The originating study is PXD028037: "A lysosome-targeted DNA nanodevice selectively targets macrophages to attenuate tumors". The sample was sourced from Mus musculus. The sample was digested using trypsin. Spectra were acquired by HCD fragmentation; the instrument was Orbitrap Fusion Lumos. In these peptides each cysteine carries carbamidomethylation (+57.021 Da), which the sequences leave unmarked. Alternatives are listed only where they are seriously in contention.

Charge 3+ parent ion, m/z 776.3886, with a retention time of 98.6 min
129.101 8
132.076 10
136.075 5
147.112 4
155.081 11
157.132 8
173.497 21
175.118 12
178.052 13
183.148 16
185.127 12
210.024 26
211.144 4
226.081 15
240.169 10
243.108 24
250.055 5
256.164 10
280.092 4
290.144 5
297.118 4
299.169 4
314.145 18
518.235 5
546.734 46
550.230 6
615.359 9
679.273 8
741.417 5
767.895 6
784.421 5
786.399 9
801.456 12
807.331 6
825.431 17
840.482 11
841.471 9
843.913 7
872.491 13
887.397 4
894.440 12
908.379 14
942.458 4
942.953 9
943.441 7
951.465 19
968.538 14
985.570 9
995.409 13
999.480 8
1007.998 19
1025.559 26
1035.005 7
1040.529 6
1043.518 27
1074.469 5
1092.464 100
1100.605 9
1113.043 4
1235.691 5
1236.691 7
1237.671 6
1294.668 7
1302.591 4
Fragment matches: y1 = 175.12 | y2 = 290.14 | y4 = 550.23 | y5 = 679.27 | y6 = 807.33 | y7 = 908.38 | y8 = 995.41 | y9 = 1092.46 | y9(2+) = 546.73 | y11 = 1302.59 | b2 = 185.13 | b3 = 256.16 | b7 = 741.42 | b8 = 840.48 | b9 = 968.54 | b10 = 1025.56 | b12 = 1235.69 | y9-H2O = 1074.47 | b5-H2O(2+) = 240.17 | a2 = 157.13 | internal GP = 155.08 | internal PI-CO = 183.15 | internal PI = 211.14 | b12+i = 1236.69
Sequences that fit:
#1 LAALKDEVQGPIPSTQEMEDR (prob. 99%)
Modifications: none; Elemental formula: C98H163N27O36S; Monoisotopic mass: 2326.1475 Da; Matched intensity: 47%; Protein: Abscission/NoCut checkpoint regulator (Zfyve19, Q9DAZ9); Protein's organism: Mus musculus; Neutral mass: 2326.144 Da; Order taken from the database: L1-A2, L4-E7, P11-I12, M18-E19
Looks chimeric with: NQALNTDNYGHDLASVQALQR/3 at m/z 776.72, with b2 = 243.11 | b3 = 314.15 | y5 = 615.36 | y7 = 801.46 | y8 = 872.49 | y10 = 1100.61 | y11 = 1237.67